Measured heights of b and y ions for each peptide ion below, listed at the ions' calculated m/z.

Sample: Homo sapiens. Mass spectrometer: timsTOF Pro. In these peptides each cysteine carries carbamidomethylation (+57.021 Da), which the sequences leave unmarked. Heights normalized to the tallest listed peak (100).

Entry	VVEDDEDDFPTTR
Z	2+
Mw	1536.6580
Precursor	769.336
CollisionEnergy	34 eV
# m/e,RelativeIntensity,Annotation
276.167,24,y2+
328.187,16,b3+
377.214,24,y3+
474.267,100,y4+
558.241,13,b5+
621.336,15,y5+
687.283,14,b6+
736.362,12,y6+
802.310,33,b7+
851.389,19,y7+
917.337,16,b8+
980.432,17,y8+
1095.459,23,y9+
1210.486,17,y10+
1339.528,11,y11+

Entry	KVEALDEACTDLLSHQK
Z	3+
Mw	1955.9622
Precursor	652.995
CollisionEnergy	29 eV
# m/e,RelativeIntensity,Annotation
228.171,86,b2+
363.219,37,y6++
412.230,94,y3+
428.250,84,b4+
471.256,100,y8++
499.262,84,y4+
551.271,67,y9++
612.346,44,y5+
616.777,75,b11++
651.311,56,y11++
656.361,89,b6+
725.430,73,y6+
785.404,20,b7+
840.457,31,y7+
856.441,49,b8+
865.407,68,y15++
914.941,95,y16++
941.505,9,y8+
1016.472,32,b9+

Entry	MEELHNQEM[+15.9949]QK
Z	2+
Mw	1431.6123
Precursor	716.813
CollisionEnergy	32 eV
# m/e,RelativeIntensity,Annotation
261.090,100,b2+
390.133,39,b3+
422.207,81,y3+
640.276,64,b5+
679.308,15,y5+
754.319,25,b6+
793.351,27,y6+
930.410,41,y7+

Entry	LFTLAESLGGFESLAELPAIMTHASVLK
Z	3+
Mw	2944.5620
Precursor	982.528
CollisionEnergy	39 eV
# m/e,RelativeIntensity,Annotation
584.331,89,y11++
654.393,41,y6+
762.403,16,b7+
875.487,34,b8+
886.482,75,y8+
1007.538,46,y19++
1036.048,53,y20++
1136.106,100,y22++
1136.599,57,b11+
1167.655,50,y11+

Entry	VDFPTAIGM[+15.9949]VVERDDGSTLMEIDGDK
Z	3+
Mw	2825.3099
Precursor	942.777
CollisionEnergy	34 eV
# m/e,RelativeIntensity,Annotation
362.171,93,b3+
434.188,79,y4+
459.224,62,b4+
631.309,66,b6+
676.315,20,y6+
776.351,94,y14++
801.414,74,b8+
807.355,51,y7+
831.396,9,b15++
939.941,22,y17++
948.450,39,b9+
1041.970,100,y19++
1098.512,77,y20++
1197.072,68,b22++
1233.080,98,y23++

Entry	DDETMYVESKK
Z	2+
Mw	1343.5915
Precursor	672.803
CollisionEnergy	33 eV
# m/e,RelativeIntensity,Annotation
231.061,59,b2+
275.208,90,y2+
360.104,6,b3+
362.240,42,y3+
461.151,43,b4+
491.282,37,y4+
590.351,30,y5+
753.414,100,y6+
755.255,48,b6+
854.324,78,b7+
884.455,52,y7+
985.502,36,y8+
1114.545,57,y9+

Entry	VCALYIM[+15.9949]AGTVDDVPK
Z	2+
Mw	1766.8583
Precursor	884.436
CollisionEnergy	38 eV
# m/e,RelativeIntensity,Annotation
244.166,43,y2+
260.106,65,b2+
331.143,62,b3+
343.234,73,y3+
444.228,74,b4+
573.288,48,y5+
607.291,69,b5+
672.356,35,y6+
720.375,100,b6+
773.404,94,y7+
830.425,55,y8+
901.463,34,y9+
1048.498,46,y10+
1161.582,50,y11+
1508.766,39,y14+

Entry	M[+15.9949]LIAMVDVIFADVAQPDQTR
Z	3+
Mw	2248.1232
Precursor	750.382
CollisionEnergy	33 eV
# m/e,RelativeIntensity,Annotation
261.127,100,b2+
374.211,40,b3+
404.225,53,y3+
550.770,65,y10++
576.288,4,b5+
616.305,59,y5+
624.304,54,y11++
675.357,43,b6+
744.363,56,y6+
790.384,45,b7+
815.401,47,y7+
889.452,52,b8+
914.469,50,y8+
1002.536,36,b9+
1029.496,36,y9+
1100.533,30,y10+
1220.642,8,b11+
1247.601,4,y11+
1335.669,29,b12+
1360.686,5,y12+

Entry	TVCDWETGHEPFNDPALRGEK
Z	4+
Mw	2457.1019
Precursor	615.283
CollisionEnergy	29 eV
# m/e,RelativeIntensity,Annotation
361.154,37,b3+
385.730,29,y7++
476.181,26,b4+
489.278,32,y4+
500.265,56,y9++
573.799,43,y10++
602.362,24,y5+
608.240,79,b10++
622.325,42,y11++
673.399,29,y6+
686.846,12,y12++
755.376,100,y13++
770.452,87,y7+
783.887,50,y14++
791.303,23,b6+
834.410,57,y15++
844.836,35,b14++
885.479,35,y8+
898.932,50,y16++
949.372,23,b8+
999.522,33,y9+
1049.485,38,y18++
1146.590,49,y10+
1243.643,9,y11+

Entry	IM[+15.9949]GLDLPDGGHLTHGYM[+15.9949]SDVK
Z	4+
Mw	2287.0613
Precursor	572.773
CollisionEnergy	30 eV
# m/e,RelativeIntensity,Annotation
246.181,32,y2+
261.127,74,b2+
318.148,36,b3+
408.184,57,y7++
431.232,48,b4+
448.240,23,y4+
527.237,17,y9++
546.259,35,b5+
583.779,10,y10++
652.309,44,y11++
659.343,52,b6+
680.819,46,y12++
709.330,100,y13++
758.339,23,y6+
766.844,61,y14++
815.360,94,y7+
815.370,40,y15++
871.912,25,y16++
929.425,82,y17++
1053.467,45,y9+

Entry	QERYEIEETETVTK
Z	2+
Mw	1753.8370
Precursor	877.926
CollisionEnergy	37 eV
# m/e,RelativeIntensity,Annotation
248.160,69,y2+
448.277,100,y4+
577.319,10,y5+
678.367,54,y6+
807.409,96,y7+
819.400,54,b6+

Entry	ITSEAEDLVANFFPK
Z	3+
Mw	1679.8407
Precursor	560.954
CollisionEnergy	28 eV
# m/e,RelativeIntensity,Annotation
244.166,60,y2+
502.251,54,b5+
723.382,75,y6+
746.320,71,b7+
822.451,100,y7+
859.404,44,b8+
935.535,30,y8+